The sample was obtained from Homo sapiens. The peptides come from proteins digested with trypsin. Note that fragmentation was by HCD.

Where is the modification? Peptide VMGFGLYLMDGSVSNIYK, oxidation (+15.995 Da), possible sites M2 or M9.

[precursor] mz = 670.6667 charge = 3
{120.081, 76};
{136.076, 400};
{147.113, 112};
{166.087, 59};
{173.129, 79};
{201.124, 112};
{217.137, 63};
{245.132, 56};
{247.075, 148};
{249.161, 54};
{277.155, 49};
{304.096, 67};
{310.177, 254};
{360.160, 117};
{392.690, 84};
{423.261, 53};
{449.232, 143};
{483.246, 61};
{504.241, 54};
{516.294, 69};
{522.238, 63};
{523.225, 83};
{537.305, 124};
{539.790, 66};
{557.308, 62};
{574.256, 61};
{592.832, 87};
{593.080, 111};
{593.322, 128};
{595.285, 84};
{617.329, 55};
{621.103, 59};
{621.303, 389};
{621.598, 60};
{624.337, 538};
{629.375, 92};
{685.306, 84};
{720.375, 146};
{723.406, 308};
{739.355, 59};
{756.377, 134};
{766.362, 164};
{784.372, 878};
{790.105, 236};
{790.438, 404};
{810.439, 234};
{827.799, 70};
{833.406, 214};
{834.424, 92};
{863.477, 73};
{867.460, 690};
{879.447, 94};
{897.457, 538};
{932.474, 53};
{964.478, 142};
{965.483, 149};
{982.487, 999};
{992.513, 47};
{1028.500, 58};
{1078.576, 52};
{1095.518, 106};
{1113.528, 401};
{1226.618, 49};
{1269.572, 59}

Answer: M2 (VM[Oxidation]GFGLYLMDGSVSNIYK). The modification must be on M2, not on M9, to fit b7 at 784.372, b8 at 897.457 and y10 at 1113.528.

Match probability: 99%
Matched peaks:
120.081,Imm-F
136.076,Imm-Y
147.113,y1
217.137,int LM-CO
245.132,int LM
247.075,int MD
249.161,int LY-CO
277.155,int LY
304.096,int MDG
310.177,y2
360.160,int LMD
423.261,y3
523.225,int YLMD
537.305,y4
557.308,b6-CH4SO
621.303,b6
624.337,y5
720.375,b7-CH4SO
723.406,y6
756.377,a7
766.362,b7-H2O
784.372,b7
810.439,y7
867.460,y8
879.447,b8-H2O
897.457,b8
964.478,y9-H2O
965.483,y9-H2O isotope
982.487,y9
1028.500,b9
1095.518,y10-H2O
1113.528,y10
1226.618,y11
1269.572,b12-H2O